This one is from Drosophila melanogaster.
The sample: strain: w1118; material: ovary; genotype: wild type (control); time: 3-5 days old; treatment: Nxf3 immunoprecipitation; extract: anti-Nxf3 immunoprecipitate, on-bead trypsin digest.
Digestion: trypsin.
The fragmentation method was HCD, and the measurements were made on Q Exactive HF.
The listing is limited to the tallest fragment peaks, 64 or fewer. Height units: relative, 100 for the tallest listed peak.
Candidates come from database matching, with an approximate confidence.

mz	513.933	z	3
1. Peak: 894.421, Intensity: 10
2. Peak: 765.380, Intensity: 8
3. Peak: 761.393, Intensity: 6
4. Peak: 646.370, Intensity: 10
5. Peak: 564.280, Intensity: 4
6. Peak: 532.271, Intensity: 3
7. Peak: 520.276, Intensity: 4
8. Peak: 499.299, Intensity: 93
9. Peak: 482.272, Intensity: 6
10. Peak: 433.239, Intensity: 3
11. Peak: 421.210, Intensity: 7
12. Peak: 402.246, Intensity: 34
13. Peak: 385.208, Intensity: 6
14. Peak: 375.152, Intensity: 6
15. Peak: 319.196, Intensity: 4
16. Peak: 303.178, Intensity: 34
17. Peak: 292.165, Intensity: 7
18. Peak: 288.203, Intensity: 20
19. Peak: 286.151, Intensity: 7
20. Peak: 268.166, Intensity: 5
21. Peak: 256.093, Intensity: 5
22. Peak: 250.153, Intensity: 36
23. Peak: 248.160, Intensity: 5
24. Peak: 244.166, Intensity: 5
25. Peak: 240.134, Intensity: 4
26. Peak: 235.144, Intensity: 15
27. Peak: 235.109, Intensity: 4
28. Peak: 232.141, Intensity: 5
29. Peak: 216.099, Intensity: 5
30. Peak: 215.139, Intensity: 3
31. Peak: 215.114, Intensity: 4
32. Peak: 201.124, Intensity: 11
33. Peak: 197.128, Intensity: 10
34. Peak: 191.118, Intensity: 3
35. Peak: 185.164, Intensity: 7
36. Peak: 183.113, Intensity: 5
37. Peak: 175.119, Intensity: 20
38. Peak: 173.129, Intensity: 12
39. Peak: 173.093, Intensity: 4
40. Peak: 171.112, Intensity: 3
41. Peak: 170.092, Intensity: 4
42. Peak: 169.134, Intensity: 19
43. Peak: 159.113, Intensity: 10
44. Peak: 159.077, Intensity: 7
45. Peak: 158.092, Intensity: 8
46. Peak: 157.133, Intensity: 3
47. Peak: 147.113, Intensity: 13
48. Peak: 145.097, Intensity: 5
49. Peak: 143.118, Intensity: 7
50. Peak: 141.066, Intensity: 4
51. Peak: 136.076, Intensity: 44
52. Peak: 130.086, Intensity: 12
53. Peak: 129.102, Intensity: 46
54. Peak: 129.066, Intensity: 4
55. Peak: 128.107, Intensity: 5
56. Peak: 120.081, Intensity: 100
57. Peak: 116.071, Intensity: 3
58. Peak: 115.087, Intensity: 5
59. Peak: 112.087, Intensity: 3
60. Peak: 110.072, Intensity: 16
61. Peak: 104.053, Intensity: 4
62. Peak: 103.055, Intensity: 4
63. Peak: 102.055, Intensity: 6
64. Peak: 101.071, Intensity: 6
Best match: YKEVTGTDFPVAGR
Chance of being right: 0.99
Could also be: n/a
Modifications: none
Monoisotopic mass: 1538.7729 Da
Residues the ladder does not order: Y1-K2, T5-T7
Annotation: 101.071 = int AG-CO, 102.055 = immonium E, 112.087 = immonium R-NH3, 120.081 = immonium F, 129.066 = int AG, 136.076 = immonium Y, 141.066 = int TG-H2O, 143.118 = int VA-CO, 158.092 = y1-NH3+, 159.077 = int TG, 169.134 = int PV-CO, 171.112 = int VA, 173.129 = int VT-CO, 175.119 = y1+, 183.113 = int VT-H2O, 197.128 = int PV, 201.124 = int VT, 215.114 = y2-NH3+, 232.141 = y2+, 250.153 = y5++, 268.166 = int PVA, 286.151 = y3-NH3+, 292.165 = b2+, 303.178 = y3+, 375.152 = int TGTD, 402.246 = y4+, 421.210 = b3+, 482.272 = y5-NH3+, 499.299 = y5+, 520.276 = b4+, 646.370 = y6+, 761.393 = y7+, 894.421 = b8+